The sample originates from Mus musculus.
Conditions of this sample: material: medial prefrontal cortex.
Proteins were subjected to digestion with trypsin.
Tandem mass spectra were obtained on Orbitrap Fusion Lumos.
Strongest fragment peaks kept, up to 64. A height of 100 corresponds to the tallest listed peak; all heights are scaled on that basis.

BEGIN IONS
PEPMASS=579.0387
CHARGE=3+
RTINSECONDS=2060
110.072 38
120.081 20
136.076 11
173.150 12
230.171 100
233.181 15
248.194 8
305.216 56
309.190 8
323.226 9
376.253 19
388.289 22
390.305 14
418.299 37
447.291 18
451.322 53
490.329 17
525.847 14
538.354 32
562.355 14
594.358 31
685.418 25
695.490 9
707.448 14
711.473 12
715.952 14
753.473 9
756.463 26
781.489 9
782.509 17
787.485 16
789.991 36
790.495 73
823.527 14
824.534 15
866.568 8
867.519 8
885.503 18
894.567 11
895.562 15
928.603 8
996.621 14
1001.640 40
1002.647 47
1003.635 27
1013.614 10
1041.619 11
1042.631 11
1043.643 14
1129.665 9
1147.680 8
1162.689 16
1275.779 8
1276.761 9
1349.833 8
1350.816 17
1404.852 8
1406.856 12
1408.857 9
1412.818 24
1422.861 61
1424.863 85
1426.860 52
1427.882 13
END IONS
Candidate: (+304.21)-LK(+304.21)EAFSK(+304.21)
Certainty: firm
Modified residues: a TMTpro tag on the N-terminus, a TMTpro tag on K2 and a TMTpro tag on K7
Elemental formula: C62[13C]21H138N12[15N]6O20
Monoisotopic mass: 1734.0861 Da
Matched intensity: 22%
Cleavages seen: 6 of 6
Taxon: Mus musculus
Order taken from the database: none
Interpreted peaks:
  451.32 y1
  538.35 y2
  685.42 y3
  756.46 y4
  885.50 y5
  418.30 b1
  490.33 b3(2+)
  525.85 b4(2+)
  390.31 a1
  120.08 imm. F
  305.22 intact tag